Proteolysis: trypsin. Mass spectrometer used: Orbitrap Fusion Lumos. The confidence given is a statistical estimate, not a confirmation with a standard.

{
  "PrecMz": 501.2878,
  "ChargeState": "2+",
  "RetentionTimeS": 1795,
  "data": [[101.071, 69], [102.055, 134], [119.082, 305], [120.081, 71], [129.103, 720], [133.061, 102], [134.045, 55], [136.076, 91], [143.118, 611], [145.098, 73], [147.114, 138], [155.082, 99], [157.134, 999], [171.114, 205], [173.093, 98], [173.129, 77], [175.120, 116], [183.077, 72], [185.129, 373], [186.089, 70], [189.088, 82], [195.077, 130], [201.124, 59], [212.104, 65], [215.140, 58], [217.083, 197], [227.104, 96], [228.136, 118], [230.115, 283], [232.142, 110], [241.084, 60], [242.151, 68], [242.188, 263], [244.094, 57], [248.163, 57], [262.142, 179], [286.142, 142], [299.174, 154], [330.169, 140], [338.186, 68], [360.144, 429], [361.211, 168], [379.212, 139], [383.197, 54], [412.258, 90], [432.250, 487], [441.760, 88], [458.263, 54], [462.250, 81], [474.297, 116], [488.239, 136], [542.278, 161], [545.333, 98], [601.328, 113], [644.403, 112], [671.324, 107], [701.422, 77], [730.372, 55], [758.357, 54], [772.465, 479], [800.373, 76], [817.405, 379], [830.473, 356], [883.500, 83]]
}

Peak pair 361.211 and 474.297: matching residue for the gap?
The interval measures 113.086 and matches leucine or isoleucine (L/I), residue mass 113.084.

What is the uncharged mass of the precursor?
The calculation (m/z − 1.00728) × 2 returns 1000.561 Da.

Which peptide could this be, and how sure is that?
TQANLLVDK
Probability correct: 99%

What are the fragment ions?
y1-H2O+	129.10
y7+	772.47
b2+	230.12
y2+	262.14
y3+	361.21
y1+	147.11
y4+	474.30
y8-H2O++	441.76
y8-NH3+	883.50
y6+	701.42
imm. Q	101.07
b2-H2O+	212.10

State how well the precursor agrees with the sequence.
m/z calculated: 501.2849. Resulting error: +5.7 ppm.

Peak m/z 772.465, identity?
Ion y7+ is the peak at m/z 772.465: the last 7 residues (ANLLVDK), charge 1+.